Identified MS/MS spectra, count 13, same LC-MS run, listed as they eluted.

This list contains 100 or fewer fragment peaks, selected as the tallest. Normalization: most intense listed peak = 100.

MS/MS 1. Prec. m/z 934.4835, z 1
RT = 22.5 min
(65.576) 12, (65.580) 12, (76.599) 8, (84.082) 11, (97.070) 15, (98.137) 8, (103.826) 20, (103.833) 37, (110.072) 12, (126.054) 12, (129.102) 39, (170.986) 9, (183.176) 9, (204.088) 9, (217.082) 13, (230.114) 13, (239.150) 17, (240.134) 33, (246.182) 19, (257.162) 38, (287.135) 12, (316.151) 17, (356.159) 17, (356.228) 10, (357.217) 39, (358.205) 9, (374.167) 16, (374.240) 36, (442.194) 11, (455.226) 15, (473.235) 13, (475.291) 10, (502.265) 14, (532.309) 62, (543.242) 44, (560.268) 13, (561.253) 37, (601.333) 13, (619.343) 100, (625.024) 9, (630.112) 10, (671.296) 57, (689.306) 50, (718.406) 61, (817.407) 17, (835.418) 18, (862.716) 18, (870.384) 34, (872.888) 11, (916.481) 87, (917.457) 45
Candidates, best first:
1. SEVSGTQKV 99%
Explained intensity: 62%; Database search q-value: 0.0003
Peak assignments: 84.082 is K-NH3 immonium, 217.082 is b2, 230.114 is int TQ, 246.182 is y2, 257.162 is int QK, 287.135 is int GTQ, 316.151 is b3, 356.228 is y3-H2O, 374.167 is int SGTQ, 374.240 is y3, 442.194 is b5-H2O, 475.291 is y4, 532.309 is y5, 543.242 is b6-H2O, 561.253 is b6, 601.333 is y6-H2O, 619.343 is y6, 671.296 is b7-H2O, 689.306 is b7, 718.406 is y7, 817.407 is b8, 916.481 is precursor-H2O, 917.457 is precursor-NH3

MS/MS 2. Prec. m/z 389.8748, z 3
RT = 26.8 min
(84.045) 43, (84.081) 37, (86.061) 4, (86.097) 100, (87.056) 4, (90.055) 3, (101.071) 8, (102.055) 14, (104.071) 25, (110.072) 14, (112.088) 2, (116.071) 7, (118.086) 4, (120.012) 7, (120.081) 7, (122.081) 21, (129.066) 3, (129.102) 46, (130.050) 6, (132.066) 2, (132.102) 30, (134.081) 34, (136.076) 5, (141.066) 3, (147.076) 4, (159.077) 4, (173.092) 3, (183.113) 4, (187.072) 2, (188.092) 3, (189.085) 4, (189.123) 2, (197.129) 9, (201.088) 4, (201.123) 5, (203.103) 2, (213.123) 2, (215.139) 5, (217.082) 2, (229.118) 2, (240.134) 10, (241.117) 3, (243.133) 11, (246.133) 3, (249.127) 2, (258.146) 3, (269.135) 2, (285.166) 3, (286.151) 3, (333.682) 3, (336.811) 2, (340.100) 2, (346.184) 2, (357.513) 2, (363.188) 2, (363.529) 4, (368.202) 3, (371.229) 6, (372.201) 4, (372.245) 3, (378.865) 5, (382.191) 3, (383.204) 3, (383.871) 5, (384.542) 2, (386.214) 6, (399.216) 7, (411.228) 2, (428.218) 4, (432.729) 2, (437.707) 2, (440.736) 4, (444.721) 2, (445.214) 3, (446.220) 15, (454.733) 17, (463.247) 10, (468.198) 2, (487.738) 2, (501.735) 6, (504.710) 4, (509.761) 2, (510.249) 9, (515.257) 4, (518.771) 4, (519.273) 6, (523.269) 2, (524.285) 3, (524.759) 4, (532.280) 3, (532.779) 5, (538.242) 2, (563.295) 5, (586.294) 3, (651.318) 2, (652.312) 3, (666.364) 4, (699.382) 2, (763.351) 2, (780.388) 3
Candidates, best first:
1. KEISAHNQQL 99%
Explained intensity: 47%; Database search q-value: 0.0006
Peak assignments: 84.045 is E-H2O immonium, 84.081 is K-NH3 immonium, 86.097 is L/I immonium, 87.056 is N immonium, 101.071 is Q immonium, 102.055 is E immonium, 110.072 is H immonium, 132.102 is y1, 240.134 is b2-H2O, 241.117 is b2-NH3, 243.133 is y2-NH3, 258.146 is b2, 333.682 is b6²⁺, 371.229 is b3, 382.191 is b7-NH3²⁺, 383.871 is precursor-H2O³⁺, 446.220 is b8-NH3²⁺, 454.733 is b8²⁺, 509.761 is b9-H2O²⁺, 510.249 is b9-NH3²⁺, 518.771 is b9²⁺, 666.364 is b6, 780.388 is b7

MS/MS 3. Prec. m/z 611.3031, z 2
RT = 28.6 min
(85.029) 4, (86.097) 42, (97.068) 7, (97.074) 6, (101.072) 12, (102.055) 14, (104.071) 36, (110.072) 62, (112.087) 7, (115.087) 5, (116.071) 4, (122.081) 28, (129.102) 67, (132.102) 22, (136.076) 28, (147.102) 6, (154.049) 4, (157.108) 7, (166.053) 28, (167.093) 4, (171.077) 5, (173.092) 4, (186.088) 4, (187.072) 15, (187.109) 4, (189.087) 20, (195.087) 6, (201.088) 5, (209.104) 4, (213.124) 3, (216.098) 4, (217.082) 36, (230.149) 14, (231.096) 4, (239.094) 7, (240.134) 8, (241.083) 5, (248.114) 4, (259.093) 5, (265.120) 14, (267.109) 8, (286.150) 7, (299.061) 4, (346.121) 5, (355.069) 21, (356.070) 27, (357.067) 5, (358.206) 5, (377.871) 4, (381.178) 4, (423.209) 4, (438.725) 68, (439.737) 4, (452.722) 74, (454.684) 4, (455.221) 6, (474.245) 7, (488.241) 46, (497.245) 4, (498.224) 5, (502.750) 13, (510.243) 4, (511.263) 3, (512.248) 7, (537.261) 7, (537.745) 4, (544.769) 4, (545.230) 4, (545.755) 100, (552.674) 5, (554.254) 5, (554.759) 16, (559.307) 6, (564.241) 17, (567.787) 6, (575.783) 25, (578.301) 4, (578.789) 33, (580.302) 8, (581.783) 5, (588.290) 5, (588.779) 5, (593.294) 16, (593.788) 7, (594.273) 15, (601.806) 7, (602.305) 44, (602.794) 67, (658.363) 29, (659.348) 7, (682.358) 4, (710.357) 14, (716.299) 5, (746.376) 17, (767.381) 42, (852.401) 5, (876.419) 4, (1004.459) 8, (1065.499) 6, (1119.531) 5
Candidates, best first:
1. REHSSLGHADL 99%
Explained intensity: 39%; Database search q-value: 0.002
Peak assignments: 86.097 is L/I immonium, 102.055 is E immonium, 110.072 is H immonium, 112.087 is R-NH3 immonium, 132.102 is y1, 286.150 is b2, 423.209 is b3, 452.722 is b8²⁺, 455.221 is y4, 488.241 is b9²⁺, 510.243 is b4, 512.248 is y5, 545.755 is b10²⁺, 602.305 is precursor-H2O²⁺, 602.794 is precursor-NH3²⁺, 682.358 is a6, 710.357 is b6, 767.381 is b7, 1065.499 is y10

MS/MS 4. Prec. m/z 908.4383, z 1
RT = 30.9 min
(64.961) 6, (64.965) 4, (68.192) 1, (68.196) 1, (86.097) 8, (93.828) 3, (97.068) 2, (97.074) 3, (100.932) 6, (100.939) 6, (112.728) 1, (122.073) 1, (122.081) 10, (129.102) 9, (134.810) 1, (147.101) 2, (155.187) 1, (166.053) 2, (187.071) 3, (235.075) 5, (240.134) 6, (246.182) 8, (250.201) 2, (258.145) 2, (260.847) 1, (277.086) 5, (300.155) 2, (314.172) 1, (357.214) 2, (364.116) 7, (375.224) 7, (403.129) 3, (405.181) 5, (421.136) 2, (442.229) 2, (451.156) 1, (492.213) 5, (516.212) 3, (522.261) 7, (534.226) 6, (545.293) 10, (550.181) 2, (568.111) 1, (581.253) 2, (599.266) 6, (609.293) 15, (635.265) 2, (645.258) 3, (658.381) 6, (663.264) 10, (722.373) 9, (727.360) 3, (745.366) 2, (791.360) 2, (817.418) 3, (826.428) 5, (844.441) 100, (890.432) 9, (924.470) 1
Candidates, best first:
1. GEISM[+15.9949]EKV 99%
Explained intensity: 69%; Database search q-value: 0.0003
Peak assignments: 86.097 is L/I immonium, 187.071 is b2, 246.182 is y2, 300.155 is b3, 357.214 is y3-H2O, 364.116 is int SM[+15.9949]E, 375.224 is y3, 405.181 is int M[+15.9949]EK, 492.213 is int SM[+15.9949]EK, 516.212 is b5-H2O, 522.261 is y4, 534.226 is b5, 545.293 is y5-CH4SO, 599.266 is b6-CH4SO, 609.293 is y5, 645.258 is b6-H2O, 658.381 is y6-CH4SO, 663.264 is b6, 722.373 is y6, 727.360 is b7-CH4SO, 791.360 is b7, 844.441 is precursor-CH4SO, 890.432 is precursor-H2O

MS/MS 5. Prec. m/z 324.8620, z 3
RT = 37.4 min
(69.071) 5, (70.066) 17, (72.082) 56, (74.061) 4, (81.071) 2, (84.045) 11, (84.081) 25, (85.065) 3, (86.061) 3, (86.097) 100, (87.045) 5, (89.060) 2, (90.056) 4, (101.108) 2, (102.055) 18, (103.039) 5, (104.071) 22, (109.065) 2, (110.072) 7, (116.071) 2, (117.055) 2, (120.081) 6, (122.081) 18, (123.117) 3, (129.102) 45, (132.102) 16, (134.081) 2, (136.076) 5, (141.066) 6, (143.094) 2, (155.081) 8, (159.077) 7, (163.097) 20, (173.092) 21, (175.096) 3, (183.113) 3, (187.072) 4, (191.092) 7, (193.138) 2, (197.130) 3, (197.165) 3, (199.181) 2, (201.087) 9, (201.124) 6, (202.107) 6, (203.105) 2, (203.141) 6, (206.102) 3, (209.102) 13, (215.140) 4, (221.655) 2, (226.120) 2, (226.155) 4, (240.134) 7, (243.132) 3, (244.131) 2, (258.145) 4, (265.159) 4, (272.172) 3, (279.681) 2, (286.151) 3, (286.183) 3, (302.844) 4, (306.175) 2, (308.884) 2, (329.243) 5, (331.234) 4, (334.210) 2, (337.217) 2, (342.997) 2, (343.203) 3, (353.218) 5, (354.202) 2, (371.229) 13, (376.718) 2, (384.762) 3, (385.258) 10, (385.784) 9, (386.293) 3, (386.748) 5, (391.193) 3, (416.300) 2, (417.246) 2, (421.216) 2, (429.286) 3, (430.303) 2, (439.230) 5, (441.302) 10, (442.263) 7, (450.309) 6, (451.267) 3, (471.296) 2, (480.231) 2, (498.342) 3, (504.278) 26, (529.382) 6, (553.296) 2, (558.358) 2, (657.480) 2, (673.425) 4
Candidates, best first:
1. AEVDKVKAL 99%
Explained intensity: 39%; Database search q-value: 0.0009
Peak assignments: 72.082 is V immonium, 84.045 is E-H2O immonium, 84.081 is K-NH3 immonium, 86.097 is L/I immonium, 101.108 is K immonium, 102.055 is E immonium, 132.102 is y1, 173.092 is a2, 201.087 is b2, 203.141 is y2, 331.234 is y3, 337.217 is y6²⁺, 376.718 is b7-H2O²⁺, 386.748 is y7²⁺, 430.303 is y4, 442.263 is y8-H2O²⁺, 471.296 is int DKVK, 673.425 is y6

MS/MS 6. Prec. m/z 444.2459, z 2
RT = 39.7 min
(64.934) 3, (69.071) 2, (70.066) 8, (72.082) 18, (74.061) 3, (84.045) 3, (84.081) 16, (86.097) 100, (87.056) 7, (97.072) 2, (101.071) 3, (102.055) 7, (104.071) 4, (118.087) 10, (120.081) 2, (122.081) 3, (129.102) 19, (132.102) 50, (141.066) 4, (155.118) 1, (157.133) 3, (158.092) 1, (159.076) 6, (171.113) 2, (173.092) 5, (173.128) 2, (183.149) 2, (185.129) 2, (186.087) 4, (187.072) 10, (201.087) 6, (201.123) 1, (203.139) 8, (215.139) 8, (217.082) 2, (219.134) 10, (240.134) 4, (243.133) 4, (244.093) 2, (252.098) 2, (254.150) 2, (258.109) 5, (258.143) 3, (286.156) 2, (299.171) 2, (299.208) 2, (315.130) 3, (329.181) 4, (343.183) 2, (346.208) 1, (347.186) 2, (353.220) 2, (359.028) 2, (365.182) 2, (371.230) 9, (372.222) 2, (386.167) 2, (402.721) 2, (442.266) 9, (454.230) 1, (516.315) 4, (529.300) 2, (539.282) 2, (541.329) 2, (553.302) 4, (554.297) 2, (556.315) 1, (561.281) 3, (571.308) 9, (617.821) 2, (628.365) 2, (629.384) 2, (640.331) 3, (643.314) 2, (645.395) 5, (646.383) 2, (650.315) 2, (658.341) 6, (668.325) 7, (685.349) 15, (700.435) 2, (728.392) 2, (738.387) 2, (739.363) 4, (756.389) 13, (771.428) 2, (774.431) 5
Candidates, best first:
1. KEIAENAL 99%
Explained intensity: 62%; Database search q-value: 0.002
Peak assignments: 84.045 is E-H2O immonium, 84.081 is K-NH3 immonium, 86.097 is L/I immonium, 87.056 is N immonium, 102.055 is E immonium, 132.102 is y1, 158.092 is int NA-CO, 173.092 is int AE-CO, 185.129 is y2-H2O, 186.087 is int NA, 201.087 is int AE, 203.139 is y2, 215.139 is int EI-CO, 240.134 is b2-H2O, 243.133 is int EI, 244.093 is int EN, 258.143 is b2, 286.156 is b5²⁺, 299.171 is y3-H2O, 315.130 is int AEN, 343.183 is b6²⁺, 353.220 is b3-H2O, 371.230 is b3, 386.167 is int AENA, 442.266 is b4, 553.302 is b5-H2O, 571.308 is b5, 668.325 is b6-NH3, 685.349 is b6, 728.392 is a7, 738.387 is b7-H2O, 739.363 is b7-NH3, 756.389 is b7

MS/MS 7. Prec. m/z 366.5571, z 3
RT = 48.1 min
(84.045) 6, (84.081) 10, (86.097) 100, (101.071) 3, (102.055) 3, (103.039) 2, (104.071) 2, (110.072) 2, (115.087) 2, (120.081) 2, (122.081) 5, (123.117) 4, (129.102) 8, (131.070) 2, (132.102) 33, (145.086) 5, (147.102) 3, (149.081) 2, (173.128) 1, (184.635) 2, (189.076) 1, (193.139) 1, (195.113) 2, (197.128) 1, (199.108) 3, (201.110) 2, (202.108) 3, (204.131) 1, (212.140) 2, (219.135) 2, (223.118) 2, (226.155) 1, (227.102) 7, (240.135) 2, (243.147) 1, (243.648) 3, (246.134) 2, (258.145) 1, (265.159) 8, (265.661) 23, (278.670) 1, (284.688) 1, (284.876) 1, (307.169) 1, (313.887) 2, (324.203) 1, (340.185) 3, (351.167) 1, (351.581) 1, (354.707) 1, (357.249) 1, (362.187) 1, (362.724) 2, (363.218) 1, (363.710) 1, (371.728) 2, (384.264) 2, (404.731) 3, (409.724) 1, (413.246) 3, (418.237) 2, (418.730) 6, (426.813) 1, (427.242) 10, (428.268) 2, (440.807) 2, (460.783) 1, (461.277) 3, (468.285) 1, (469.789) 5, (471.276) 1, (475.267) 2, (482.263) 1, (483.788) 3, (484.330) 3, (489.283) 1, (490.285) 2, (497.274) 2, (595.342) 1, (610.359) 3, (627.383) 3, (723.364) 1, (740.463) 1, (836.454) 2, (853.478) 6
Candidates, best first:
1. KEKIQPEIL 99%
Explained intensity: 58%; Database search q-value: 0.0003
Peak assignments: 84.045 is E-H2O immonium, 84.081 is K-NH3 immonium, 86.097 is L/I immonium, 101.071 is Q immonium, 102.055 is E immonium, 132.102 is y1, 199.108 is int PE-CO, 227.102 is int PE, 240.135 is b2-H2O, 258.145 is b2, 340.185 is int PEI, 362.724 is b6²⁺, 418.237 is b7-H2O²⁺, 418.730 is b7-NH3²⁺, 427.242 is b7²⁺, 471.276 is y4, 475.267 is b8-NH3²⁺, 483.788 is b8²⁺, 610.359 is b5-NH3, 627.383 is b5, 836.454 is b7-NH3, 853.478 is b7

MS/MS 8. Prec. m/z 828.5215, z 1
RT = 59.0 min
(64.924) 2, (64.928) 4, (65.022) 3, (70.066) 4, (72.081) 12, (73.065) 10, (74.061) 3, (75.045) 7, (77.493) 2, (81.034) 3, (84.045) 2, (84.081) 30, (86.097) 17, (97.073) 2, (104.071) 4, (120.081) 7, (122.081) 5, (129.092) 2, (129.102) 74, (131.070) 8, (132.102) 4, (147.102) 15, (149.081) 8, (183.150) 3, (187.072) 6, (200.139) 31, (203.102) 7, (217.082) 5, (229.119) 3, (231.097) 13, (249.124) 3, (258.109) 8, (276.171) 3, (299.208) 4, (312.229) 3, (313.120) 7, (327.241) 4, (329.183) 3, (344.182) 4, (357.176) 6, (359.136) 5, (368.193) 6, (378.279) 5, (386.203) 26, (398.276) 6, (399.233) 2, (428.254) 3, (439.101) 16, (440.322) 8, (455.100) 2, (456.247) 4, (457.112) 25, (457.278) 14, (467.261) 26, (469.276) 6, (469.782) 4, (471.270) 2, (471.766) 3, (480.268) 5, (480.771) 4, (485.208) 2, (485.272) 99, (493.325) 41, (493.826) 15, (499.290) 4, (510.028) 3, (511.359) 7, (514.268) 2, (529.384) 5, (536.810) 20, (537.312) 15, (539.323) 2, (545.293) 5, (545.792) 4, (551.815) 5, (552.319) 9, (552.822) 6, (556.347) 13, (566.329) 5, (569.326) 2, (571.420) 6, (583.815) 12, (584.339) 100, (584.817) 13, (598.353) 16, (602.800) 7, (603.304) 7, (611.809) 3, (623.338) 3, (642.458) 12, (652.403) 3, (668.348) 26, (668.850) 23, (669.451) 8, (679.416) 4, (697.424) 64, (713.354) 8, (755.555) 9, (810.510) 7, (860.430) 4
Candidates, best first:
1. GEAKVVLL 99%
Explained intensity: 44%; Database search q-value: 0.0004
Peak assignments: 72.081 is V immonium, 84.045 is E-H2O immonium, 84.081 is K-NH3 immonium, 86.097 is L/I immonium, 132.102 is y1, 187.072 is b2, 258.109 is b3, 299.208 is int AKV, 312.229 is int VVL, 327.241 is int KVV, 329.183 is int EAK, 368.193 is b4-H2O, 386.203 is b4, 398.276 is int AKVV, 428.254 is int EAKV, 440.322 is int KVVL, 457.278 is a5, 467.261 is b5-H2O, 485.272 is b5, 556.347 is a6, 566.329 is b6-H2O, 571.420 is y5, 584.339 is b6, 642.458 is y6, 679.416 is b7-H2O, 697.424 is b7, 810.510 is precursor-H2O

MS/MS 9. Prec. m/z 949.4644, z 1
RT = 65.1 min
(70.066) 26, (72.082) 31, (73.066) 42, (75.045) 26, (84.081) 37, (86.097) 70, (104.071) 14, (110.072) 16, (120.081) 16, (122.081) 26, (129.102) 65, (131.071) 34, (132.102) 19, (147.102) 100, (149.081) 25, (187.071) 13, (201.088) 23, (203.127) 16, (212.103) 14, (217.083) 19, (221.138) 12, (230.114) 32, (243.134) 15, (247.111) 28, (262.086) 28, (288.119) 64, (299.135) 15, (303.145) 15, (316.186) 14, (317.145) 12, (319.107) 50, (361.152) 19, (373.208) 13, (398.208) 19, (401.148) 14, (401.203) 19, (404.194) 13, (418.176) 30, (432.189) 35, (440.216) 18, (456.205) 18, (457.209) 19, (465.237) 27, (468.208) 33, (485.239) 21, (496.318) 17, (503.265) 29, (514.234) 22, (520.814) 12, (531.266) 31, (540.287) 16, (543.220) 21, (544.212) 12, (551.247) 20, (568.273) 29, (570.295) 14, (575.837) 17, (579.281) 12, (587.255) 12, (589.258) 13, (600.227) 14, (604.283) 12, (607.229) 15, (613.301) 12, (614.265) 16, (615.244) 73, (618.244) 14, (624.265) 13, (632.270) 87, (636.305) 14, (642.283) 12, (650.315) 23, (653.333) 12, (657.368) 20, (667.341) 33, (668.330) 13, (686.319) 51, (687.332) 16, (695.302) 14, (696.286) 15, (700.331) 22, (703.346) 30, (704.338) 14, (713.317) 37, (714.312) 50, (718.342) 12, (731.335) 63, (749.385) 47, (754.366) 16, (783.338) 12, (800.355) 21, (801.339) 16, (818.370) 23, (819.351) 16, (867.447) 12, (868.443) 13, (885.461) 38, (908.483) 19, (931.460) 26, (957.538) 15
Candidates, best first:
1. AELGNM[+15.9949]VSL 99%
Explained intensity: 39%; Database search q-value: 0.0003
Peak assignments: 72.082 is V immonium, 86.097 is L/I immonium, 132.102 is y1, 201.088 is b2, 319.107 is int GNM[+15.9949], 361.152 is int NM[+15.9949]V, 418.176 is int GNM[+15.9949]V, 432.189 is int LGNM[+15.9949], 465.237 is y4, 468.208 is b5-NH3, 485.239 is b5, 568.273 is b6-CH4SO, 579.281 is y5, 614.265 is b6-H2O, 615.244 is b6-NH3, 632.270 is b6, 636.305 is y6, 667.341 is b7-CH4SO, 703.346 is a7, 713.317 is b7-H2O, 714.312 is b7-NH3, 731.335 is b7, 749.385 is y7, 800.355 is b8-H2O, 801.339 is b8-NH3, 818.370 is b8, 885.461 is precursor-CH4SO, 931.460 is precursor-H2O

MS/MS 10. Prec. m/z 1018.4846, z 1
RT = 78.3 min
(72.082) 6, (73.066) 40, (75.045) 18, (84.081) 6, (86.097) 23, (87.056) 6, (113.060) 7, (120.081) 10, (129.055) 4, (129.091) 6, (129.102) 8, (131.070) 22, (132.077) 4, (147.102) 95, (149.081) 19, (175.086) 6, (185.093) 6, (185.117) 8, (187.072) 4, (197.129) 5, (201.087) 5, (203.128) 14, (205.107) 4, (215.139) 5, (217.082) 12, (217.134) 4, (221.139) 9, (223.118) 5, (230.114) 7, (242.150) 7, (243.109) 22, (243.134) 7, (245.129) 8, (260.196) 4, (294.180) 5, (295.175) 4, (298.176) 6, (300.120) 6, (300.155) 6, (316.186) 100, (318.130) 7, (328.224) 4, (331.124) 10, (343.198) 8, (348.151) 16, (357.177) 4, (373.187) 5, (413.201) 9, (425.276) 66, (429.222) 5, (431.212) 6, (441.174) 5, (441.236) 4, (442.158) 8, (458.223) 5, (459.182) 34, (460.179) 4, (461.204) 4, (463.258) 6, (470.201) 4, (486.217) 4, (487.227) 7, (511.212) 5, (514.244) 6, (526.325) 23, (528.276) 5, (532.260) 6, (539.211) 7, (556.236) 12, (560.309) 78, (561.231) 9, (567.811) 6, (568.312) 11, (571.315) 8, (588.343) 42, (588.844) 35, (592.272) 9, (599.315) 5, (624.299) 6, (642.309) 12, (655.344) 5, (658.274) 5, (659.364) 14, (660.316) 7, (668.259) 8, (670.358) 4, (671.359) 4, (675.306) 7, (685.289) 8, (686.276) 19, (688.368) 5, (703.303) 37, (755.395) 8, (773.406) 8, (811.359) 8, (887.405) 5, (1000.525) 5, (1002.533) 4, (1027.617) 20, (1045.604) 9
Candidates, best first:
1. SENQPFPSL 99%
Explained intensity: 33%; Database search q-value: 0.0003
Peak assignments: 86.097 is L/I immonium, 87.056 is N immonium, 120.081 is F immonium, 217.082 is b2, 298.176 is y3-H2O, 316.186 is y3, 331.124 is b3, 373.187 is int QPF, 441.174 is b4-H2O, 442.158 is b4-NH3, 459.182 is b4, 463.258 is y4, 487.227 is int NQPF, 539.211 is b5-NH3, 556.236 is b5, 560.309 is y5, 670.358 is y6-H2O, 675.306 is a6, 685.289 is b6-H2O, 686.276 is b6-NH3, 688.368 is y6, 703.303 is b6

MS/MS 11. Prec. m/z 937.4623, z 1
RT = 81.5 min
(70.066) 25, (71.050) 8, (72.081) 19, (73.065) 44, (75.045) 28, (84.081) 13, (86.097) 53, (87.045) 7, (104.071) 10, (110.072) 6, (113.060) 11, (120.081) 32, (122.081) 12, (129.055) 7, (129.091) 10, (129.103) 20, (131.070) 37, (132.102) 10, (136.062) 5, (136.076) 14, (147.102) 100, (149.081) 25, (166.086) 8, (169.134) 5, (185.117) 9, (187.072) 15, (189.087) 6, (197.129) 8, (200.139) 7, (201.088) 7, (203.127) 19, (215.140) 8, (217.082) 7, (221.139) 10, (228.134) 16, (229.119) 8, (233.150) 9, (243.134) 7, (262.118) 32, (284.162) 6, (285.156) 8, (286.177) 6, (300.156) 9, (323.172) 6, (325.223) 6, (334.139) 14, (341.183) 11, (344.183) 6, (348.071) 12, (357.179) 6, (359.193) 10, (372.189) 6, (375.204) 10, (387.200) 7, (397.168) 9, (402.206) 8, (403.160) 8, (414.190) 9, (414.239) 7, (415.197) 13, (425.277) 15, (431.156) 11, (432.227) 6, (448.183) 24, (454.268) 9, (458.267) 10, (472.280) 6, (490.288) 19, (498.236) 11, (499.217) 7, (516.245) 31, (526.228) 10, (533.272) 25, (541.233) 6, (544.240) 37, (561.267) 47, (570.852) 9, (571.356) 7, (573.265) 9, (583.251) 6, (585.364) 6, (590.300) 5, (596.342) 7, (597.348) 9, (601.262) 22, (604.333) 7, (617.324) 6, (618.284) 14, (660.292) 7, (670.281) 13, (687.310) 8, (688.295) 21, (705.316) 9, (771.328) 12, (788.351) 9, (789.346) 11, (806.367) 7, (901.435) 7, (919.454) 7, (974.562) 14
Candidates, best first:
1. GEFNLGSTI 99%
Explained intensity: 34%; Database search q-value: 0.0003
Peak assignments: 86.097 is L/I immonium, 120.081 is F immonium, 132.102 is y1, 187.072 is b2, 215.140 is y2-H2O, 233.150 is y2, 285.156 is int NLG, 334.139 is b3, 359.193 is y4-H2O, 372.189 is int NLGS, 375.204 is int FNL, 431.156 is b4-NH3, 432.227 is int FNLG, 448.183 is b4, 472.280 is y5-H2O, 490.288 is y5, 533.272 is a5, 544.240 is b5-NH3, 561.267 is b5, 601.262 is b6-NH3, 604.333 is y6, 618.284 is b6, 687.310 is b7-H2O, 688.295 is b7-NH3, 705.316 is b7, 788.351 is b8-H2O, 789.346 is b8-NH3, 806.367 is b8, 919.454 is precursor-H2O

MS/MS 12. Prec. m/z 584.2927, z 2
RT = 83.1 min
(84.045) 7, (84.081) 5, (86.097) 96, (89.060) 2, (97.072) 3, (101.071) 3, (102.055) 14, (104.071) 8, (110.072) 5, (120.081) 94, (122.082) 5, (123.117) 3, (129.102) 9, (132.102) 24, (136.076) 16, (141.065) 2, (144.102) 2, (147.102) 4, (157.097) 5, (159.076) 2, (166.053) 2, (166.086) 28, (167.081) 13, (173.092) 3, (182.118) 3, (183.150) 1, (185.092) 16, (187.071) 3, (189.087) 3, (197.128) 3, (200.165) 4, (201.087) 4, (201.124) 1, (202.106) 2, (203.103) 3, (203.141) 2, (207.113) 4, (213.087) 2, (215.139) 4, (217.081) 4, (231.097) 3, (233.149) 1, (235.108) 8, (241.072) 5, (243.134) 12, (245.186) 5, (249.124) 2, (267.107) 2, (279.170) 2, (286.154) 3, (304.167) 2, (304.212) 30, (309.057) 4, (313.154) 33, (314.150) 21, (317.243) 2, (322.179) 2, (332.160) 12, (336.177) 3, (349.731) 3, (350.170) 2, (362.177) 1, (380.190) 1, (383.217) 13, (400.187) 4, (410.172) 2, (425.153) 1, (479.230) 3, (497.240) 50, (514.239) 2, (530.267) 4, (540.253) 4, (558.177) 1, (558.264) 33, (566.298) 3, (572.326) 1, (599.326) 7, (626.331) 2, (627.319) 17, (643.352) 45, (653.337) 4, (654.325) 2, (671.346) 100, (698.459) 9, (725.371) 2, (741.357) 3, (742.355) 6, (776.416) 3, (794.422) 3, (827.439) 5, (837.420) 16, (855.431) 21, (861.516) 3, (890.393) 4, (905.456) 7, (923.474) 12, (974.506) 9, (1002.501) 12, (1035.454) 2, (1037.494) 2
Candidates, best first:
1. REGNTIPSFF 99%
Explained intensity: 69%; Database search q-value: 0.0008
Peak assignments: 84.045 is E-H2O immonium, 86.097 is L/I immonium, 102.055 is E immonium, 120.081 is F immonium, 157.097 is int PS-CO, 159.076 is int EG-CO, 166.086 is y1, 167.081 is int PS-H2O, 185.092 is int PS, 187.071 is int EG, 197.128 is int TI-H2O, 207.113 is int SF-CO, 215.139 is int TI, 235.108 is int SF, 286.154 is b2, 313.154 is y2, 314.150 is int PSF-H2O, 332.160 is int PSF, 336.177 is b6²⁺, 400.187 is y3, 479.230 is y4-H2O, 497.240 is y4, 530.267 is a5, 540.253 is b5-H2O, 558.264 is b5, 643.352 is a6, 653.337 is b6-H2O, 654.325 is b6-NH3, 671.346 is b6, 827.439 is a8, 837.420 is b8-H2O, 855.431 is b8, 974.506 is a9, 1002.501 is b9

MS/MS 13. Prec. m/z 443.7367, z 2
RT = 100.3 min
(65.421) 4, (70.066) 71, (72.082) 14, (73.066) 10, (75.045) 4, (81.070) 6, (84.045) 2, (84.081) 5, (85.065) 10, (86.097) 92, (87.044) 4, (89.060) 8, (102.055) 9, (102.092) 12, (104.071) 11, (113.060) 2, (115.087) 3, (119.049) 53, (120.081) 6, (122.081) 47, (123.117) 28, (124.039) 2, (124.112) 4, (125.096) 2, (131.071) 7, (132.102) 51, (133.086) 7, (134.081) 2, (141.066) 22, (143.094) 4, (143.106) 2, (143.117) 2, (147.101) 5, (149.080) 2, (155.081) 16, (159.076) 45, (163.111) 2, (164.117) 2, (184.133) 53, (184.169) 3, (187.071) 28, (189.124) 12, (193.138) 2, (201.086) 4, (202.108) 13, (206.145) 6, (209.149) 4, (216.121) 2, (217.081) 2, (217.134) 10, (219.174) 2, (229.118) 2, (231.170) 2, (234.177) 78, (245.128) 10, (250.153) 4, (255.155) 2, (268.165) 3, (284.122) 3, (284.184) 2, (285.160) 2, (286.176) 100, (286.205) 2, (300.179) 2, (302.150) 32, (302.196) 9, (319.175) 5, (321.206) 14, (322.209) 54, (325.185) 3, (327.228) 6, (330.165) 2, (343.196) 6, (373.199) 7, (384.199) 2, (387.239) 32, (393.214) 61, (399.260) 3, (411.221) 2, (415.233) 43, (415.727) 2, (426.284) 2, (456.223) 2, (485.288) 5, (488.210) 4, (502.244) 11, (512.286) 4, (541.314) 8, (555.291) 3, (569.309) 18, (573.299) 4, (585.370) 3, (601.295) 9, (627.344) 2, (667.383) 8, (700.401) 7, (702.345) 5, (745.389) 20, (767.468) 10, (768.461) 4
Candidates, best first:
1. GEPFGLPGL 95%
Explained intensity: 41%; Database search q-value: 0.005
Peak assignments: 70.066 is P immonium, 84.045 is E-H2O immonium, 86.097 is L/I immonium, 102.055 is E immonium, 120.081 is F immonium, 132.102 is y1, 159.076 is a2, 187.071 is b2, 189.124 is y2, 268.165 is y3-H2O, 284.122 is b3, 286.176 is y3, 302.150 is int PFG, 325.185 is int GLPG, 399.260 is y4, 415.233 is int PFGL, 488.210 is b5, 512.286 is int PFGLP, 569.309 is int PFGLPG, 573.299 is a6, 601.295 is b6, 700.401 is y7

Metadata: The analysed material came from Homo sapiens. Recorded for this sample: strain: HMy2.C1R transfected with HLA-B*40:02; material: B lymphoblastoid cells; extract: HLA class I-bound peptides (W6/32 immunoaffinity, acid elution). No enzymatic digestion preceded the measurement of these peptides. The spectra come from Q Exactive, and fragmentation was by HCD.